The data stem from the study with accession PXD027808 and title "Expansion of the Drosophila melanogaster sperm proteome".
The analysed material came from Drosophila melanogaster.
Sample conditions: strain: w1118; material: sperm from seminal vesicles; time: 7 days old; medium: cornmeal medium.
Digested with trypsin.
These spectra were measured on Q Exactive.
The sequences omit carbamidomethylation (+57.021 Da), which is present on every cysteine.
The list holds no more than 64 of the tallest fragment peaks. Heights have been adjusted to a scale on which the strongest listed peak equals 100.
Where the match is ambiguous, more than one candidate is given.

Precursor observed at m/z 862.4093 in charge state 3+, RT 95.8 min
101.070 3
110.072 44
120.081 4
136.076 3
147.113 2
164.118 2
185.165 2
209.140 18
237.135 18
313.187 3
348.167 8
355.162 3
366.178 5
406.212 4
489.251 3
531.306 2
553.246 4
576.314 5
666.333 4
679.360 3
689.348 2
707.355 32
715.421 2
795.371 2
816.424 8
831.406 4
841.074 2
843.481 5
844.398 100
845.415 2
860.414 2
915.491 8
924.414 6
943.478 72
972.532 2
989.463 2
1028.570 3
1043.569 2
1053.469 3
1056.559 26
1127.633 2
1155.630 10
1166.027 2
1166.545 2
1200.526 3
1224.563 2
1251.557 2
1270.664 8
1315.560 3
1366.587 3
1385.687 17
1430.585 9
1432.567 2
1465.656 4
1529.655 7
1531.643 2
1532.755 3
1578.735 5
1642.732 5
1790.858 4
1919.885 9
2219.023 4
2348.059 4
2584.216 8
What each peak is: 147.113 = y1 | 406.212 = y3 | 553.246 = y4 | 666.333 = y5 | 795.371 = y6 | 924.414 = y7 | 1053.469 = y8 | 1200.526 = y9 | 1315.560 = y10 | 1430.585 = y11 | 1529.655 = y12 | 1642.732 = y13 | 1224.563 = y20^2+ | 237.135 = b2 | 366.178 = b3 | 576.314 = b5 | 707.355 = b6 | 943.478 = b8 | 1056.559 = b9 | 1155.630 = b10 | 1270.664 = b11 | 1385.687 = b12 | 1532.755 = b13 | 831.406 = b14^2+ | 1790.858 = b15 | 1919.885 = b16 | 489.251 = y4-CH4SO | 860.414 = y7-CH4SO | 989.463 = y8-CH4SO | 1251.557 = y10-CH4SO | 1366.587 = y11-CH4SO | 1465.656 = y12-CH4SO | 1578.735 = y13-CH4SO | 1166.027 = y19-H2O^2+ | 1166.545 = y19-NH3^2+ | 348.167 = b3-H2O | 689.348 = b6-H2O | 209.140 = a2 | 679.360 = a6 | 915.491 = a8 | 1028.570 = a9 | 1127.633 = a10 | 841.074 = parent-CH4SO^3+ | 110.072 = Imm-H | 120.081 = Imm-F
Possible sequences:
1) HVEPLMHVIVDDFEEEIM(ox)CVK - 99%
Formula: C113H177N27O36S3
Error: +1.9 ppm
Backbone bonds with an ion: 17 of 20
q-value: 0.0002
Residues whose order the peaks leave open: P4-L5, H7-V8, C19-V20
Likely also present: ALQLQGMYEVHVDSMDYPEQAAEGAALAVWR (4+, m/z 862.91): 313.187 = b3 | 531.306 = y4 | 715.421 = y6 | 843.481 = y8 | 972.532 = y9 | 1043.569 = y10